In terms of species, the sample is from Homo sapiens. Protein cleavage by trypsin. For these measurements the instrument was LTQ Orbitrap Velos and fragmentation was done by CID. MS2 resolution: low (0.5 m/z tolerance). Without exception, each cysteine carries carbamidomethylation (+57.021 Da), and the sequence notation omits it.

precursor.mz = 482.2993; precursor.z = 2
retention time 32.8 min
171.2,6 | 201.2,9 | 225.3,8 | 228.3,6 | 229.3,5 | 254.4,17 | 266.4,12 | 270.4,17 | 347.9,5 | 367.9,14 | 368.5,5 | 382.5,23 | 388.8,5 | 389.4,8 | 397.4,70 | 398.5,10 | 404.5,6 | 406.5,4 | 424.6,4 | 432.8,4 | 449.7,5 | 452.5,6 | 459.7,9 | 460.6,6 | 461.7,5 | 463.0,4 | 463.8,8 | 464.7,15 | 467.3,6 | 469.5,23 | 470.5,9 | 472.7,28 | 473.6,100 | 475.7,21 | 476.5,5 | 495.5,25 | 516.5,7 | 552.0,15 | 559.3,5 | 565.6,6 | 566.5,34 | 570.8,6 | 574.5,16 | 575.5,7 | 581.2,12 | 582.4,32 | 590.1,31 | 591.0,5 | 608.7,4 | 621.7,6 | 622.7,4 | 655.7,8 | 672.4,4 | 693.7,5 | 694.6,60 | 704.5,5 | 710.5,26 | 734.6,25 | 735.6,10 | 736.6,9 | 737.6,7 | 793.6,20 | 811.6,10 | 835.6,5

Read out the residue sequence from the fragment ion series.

The precursor's neutral mass is 962.584 Da, given m/z 482.2993 and charge 2+.

y ladder, read from the C-terminal end, beginning with water plus a proton (19.018):
y(n) 254.4: +235.4 = a gap of unknown composition
y(n) 382.5: +128.1 = K/Q
y(n) 495.5: +113.0 = L/I
y(n) 566.5: +71.0 = A
y(n) 694.6: +128.1 = K/Q
y(n) 793.6: +99.0 = V
The last y ion falls 170.0 short of MH+, which corresponds to a gap, perhaps A + V, or G + L/I

Reading from the N-terminal end, the b series starts at a proton (1.007):
b2 171.2: +170.2 = a gap, perhaps A + V, or G + L/I
b3 270.4: +99.2 = V
b5 469.5: +199.1 = a gap, perhaps A + K/Q
b6 582.4: +112.9 = L/I
b7 710.5: +128.1 = K/Q
b8 811.6: +101.1 = T
Gap from the last b ion to MH+ - H2O: 134.0 = a gap of unknown composition

That gives {170.2}V(K/Q)AL(K/Q)T{134.0}; these steps do not settle the rest. Any L could be I.

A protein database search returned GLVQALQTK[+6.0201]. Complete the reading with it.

170.2 = GL (calculated 170.106)
134.0 = K[+6.0201] (calculated 134.115)
Its calculated mass is 962.586 Da, and the precursor gives 962.584.

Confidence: firm, 99%
Peak assignments: 171.2 -> b2; 254.4 -> y2; 270.4 -> b3; 347.9 -> y6^2+; 382.5 -> y3; 397.4 -> y7^2+; 469.5 -> b5; 470.5 -> b5 M+1; 473.6 -> parent-H2O^2+; 495.5 -> y4; 565.6 -> b6-NH3; 566.5 -> y5; 582.4 -> b6; 694.6 -> y6; 710.5 -> b7; 793.6 -> y7; 811.6 -> b8